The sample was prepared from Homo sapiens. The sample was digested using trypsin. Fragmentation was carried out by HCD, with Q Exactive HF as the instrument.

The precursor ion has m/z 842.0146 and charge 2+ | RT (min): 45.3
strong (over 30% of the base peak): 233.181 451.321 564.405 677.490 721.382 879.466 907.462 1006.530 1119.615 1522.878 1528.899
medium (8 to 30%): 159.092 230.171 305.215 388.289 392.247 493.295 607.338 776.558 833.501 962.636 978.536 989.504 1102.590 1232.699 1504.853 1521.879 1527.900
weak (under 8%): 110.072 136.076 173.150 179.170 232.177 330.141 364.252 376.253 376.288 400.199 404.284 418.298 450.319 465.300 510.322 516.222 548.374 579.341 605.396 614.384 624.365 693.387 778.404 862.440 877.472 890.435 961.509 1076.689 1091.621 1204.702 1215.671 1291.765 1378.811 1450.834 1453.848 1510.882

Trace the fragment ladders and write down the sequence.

Precursor m/z = 842.0146, charge = 2+, neutral mass = 1682.015 Da.

Start at 19.018 (water plus a proton) and follow the y series from the C-terminus:
y1 451.321: +432.303 = K(+304.21)
y2 564.405: +113.084 = L/I
y3 677.490: +113.085 = L/I
y4 776.558: +99.068 = V
y5 962.636: +186.078 = W
y6 1076.689: +114.053 = N
y8 1291.765: +215.076 = tentatively N + T, or Q + S, order unknown
The last y ion falls 391.26 short of MH+, which corresponds to S with the terminal +304.21

b series read N-terminus first; origin at a proton (1.007):
b1 392.247: +391.240 = S with the terminal +304.21
b2 493.295: +101.048 = T
b3 607.338: +114.043 = N
b4 721.382: +114.044 = N
b5 907.462: +186.080 = W
b6 1006.530: +99.068 = V
b7 1119.615: +113.085 = L/I
b8 1232.699: +113.084 = L/I
Going from the last b ion to the whole peptide (MH+ minus water): 432.31 = K(+304.21)

(tmtpro)-STNNWVLIK(tmtpro), calculated mass 1682.001 Da, is the peptide that was matched. The masses do not tell L from I, so that choice is not read from the ladders.

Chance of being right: 0.90
Peaks accounted for: 451.321 y1 | 1006.530 b6 | 907.462 b5 | 677.490 y3 | 721.382 b4 | 1119.615 b7 | 564.405 y2 | 879.466 a5 | 305.215 tag ion | 392.247 b1 | 776.558 y4 | 1232.699 b8 | 607.338 b3 | 833.501 precursor-NH3++ | 493.295 b2 | 159.092 imm(W) | 962.636 y5 | 989.504 b6-NH3 | 978.536 a6 | 1102.590 b7-NH3 | 693.387 a4 | 364.252 a1 | 1076.689 y6 | 1204.702 a8 | 1215.671 b8-NH3 | 890.435 b5-NH3 | 579.341 a3 | 400.199 internal NWV | 1091.621 a7 | 1291.765 y8 | 465.300 a2 | 516.222 internal TNNW | 330.141 internal TNN